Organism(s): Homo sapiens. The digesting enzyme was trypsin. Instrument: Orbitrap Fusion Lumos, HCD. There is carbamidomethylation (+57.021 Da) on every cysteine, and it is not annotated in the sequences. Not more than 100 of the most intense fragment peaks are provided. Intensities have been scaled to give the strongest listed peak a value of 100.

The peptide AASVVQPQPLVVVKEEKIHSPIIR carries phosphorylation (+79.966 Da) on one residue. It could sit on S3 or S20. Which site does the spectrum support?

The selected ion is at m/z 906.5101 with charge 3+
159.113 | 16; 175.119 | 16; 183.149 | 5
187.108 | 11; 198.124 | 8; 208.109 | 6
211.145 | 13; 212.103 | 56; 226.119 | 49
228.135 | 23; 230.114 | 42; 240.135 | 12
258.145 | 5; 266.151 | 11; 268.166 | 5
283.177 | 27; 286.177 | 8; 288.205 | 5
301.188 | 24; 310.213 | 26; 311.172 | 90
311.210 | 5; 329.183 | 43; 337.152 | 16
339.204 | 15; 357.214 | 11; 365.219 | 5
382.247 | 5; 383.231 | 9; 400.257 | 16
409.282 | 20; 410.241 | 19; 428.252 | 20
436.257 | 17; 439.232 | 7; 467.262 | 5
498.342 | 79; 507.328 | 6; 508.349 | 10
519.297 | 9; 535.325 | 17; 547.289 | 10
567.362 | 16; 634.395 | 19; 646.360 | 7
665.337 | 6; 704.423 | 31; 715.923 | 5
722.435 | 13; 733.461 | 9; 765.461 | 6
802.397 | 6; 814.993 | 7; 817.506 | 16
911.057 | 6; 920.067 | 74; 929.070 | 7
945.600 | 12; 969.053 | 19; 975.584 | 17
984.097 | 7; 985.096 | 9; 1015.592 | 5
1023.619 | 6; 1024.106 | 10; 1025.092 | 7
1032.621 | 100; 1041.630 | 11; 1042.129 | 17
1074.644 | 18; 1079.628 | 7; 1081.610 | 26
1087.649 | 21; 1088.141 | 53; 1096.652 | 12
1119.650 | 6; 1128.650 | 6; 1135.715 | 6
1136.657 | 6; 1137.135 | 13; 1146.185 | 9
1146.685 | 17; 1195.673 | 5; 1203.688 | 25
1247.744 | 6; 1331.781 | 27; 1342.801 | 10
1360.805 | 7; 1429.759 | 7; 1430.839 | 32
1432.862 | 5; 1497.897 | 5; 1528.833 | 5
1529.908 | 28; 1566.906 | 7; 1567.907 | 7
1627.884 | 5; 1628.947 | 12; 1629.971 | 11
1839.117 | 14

A modification at S20 accounts for b3 at 230.114, b4 at 329.183 and y18²⁺ at 1081.610, whereas one at S3 does not. Answer: S20 (AASVVQPQPLVVVKEEKIHS[+79.9663]PIIR).

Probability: 99%
Ions assigned:
| m/z | ion |
|---|---|
| 1032.621 | y18-H3PO4²⁺ |
| 311.172 | b4-H2O |
| 498.342 | y4 |
| 920.067 | y16-H3PO4²⁺ |
| 212.103 | b3-H2O |
| 226.119 | int QP |
| 329.183 | b4 |
| 230.114 | b3 |
| 1430.839 | y12-H3PO4 |
| 704.423 | y6-H3PO4 |
| 1529.908 | y13-H3PO4 |
| 1331.781 | y11-H3PO4 |
| 310.213 | int PLV |
| 1081.610 | y18²⁺ |
| 1203.688 | y10-H3PO4 |
| 301.188 | a4 |
| 228.135 | int VQ |
| 428.252 | b5 |
| 409.282 | int PLVV |
| 969.053 | y16²⁺ |
| 410.241 | b5-H2O |
| 634.395 | int PQPLVV |
| 1074.644 | y9-H3PO4 |
| 436.257 | int PQPL |
| 1146.685 | y20-H3PO4²⁺ isotope |
| 535.325 | int PQPLV |
| 159.113 | int SV-CO |
| 400.257 | a5 |
| 175.119 | y1 |
| 817.506 | y7-H3PO4 |
| 567.362 | y5-H3PO4 |
| 339.204 | int QPL |
| 1839.117 | y16-H3PO4 |
| 1137.135 | y19-NH3²⁺ |
| 211.145 | int PL |
| 240.135 | int KE-H2O |
| 1096.652 | y19-H3PO4²⁺ |
| 945.600 | y8-H3PO4 |
| 187.108 | int SV |
| 357.214 | int VKE |
| 508.349 | int PLVVV |
| 1146.185 | y20-H3PO4²⁺ |
| 286.177 | int SVV |
| 198.124 | int QP-CO |
| 1429.759 | y11 |
| 984.097 | y17-H3PO4²⁺ |
| 814.993 | y14-H3PO4²⁺ |
| 765.461 | y13-H3PO4²⁺ |
| 802.397 | y6 |
| 665.337 | y5 |
| 288.205 | y2 |
| 268.166 | int SVV-H2O |
| 1627.884 | y13 |
| 1528.833 | y12 |
| 258.145 | int KE |
| 715.923 | y12-H3PO4²⁺ |
| 183.149 | int PL-CO |